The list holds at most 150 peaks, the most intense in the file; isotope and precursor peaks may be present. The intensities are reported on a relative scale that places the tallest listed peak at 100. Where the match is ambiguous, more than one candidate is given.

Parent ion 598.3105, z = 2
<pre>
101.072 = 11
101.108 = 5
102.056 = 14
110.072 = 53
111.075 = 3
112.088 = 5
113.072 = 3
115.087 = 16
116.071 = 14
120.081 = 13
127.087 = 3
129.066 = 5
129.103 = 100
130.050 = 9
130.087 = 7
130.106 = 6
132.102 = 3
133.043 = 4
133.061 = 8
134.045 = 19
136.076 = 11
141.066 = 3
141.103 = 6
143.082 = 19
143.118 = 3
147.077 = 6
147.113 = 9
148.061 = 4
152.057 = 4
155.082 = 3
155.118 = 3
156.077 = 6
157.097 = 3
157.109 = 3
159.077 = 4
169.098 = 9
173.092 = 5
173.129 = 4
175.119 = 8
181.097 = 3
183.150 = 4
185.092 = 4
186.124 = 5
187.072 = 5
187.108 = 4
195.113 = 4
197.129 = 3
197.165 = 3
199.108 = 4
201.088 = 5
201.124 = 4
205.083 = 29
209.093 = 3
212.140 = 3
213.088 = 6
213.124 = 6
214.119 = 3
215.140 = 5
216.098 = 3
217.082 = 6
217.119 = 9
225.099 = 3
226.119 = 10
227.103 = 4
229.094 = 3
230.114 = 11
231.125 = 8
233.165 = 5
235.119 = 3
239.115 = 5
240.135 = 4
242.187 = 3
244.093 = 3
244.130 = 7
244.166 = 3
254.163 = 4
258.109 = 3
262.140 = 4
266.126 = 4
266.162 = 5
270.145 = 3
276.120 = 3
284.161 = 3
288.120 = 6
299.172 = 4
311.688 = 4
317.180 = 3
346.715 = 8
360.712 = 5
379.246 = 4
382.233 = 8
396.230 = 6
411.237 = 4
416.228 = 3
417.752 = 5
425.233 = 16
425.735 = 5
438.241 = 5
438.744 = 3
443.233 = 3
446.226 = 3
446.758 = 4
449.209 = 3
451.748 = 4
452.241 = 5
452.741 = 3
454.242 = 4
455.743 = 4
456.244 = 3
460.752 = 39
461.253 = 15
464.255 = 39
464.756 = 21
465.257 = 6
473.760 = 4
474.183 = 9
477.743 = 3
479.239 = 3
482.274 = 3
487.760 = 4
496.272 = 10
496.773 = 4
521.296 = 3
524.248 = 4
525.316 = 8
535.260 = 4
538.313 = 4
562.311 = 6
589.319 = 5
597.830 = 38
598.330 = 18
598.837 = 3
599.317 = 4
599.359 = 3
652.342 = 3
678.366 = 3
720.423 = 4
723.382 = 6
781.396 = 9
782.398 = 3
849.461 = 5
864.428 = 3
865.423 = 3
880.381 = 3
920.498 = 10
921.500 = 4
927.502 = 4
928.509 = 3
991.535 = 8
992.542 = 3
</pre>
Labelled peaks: y1 +D at 134.045, y2 +A at 205.083, y3 +A at 276.120, b2 +KL at 242.187, b3 +H at 379.246, b6 +NNL at 720.423, b6 2+ at 360.712, b7 +E at 849.461, b7 2+ at 425.233, b8 +A at 920.498, b8 2+ at 460.752, b9 +A at 991.535, b9 2+ at 496.272, y2-H2O at 187.072, y3-H2O at 258.109, b5-H2O at 589.319, b7-H2O 2+ at 416.228, b8-H2O 2+ at 451.748, b8-NH3 2+ at 452.241, b9-NH3 2+ at 487.760, a1 at 101.108, internal AAA at 214.119, internal LHNN at 479.239, immonium E at 102.056, immonium H at 110.072, immonium H isotope at 111.075, b7 2+ isotope at 425.735, b8-NH3 2+ isotope at 452.741, b8 2+ isotope at 461.253, b9 2+ isotope at 496.773, b8 isotope at 921.500, b9 isotope at 992.542
Candidate peptides: {"KLHNNLEAAAD": "99%"}
Formula: C50H82N16O18
Monoisotopic mass: 1194.5993 Da
Error: +6.0 ppm
Backbone bonds with an ion: 7 of 10
Stretches of unproven order: K1-L2, N4-L6

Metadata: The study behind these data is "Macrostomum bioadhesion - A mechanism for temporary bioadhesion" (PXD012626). Taxonomy: Macrostomum lignano. Recorded for this sample: strain: DV1; material: tail tissue; extract: deglycosylated. The digestion used Lys-N. MS2 spectra: HCD, acquired on Q Exactive.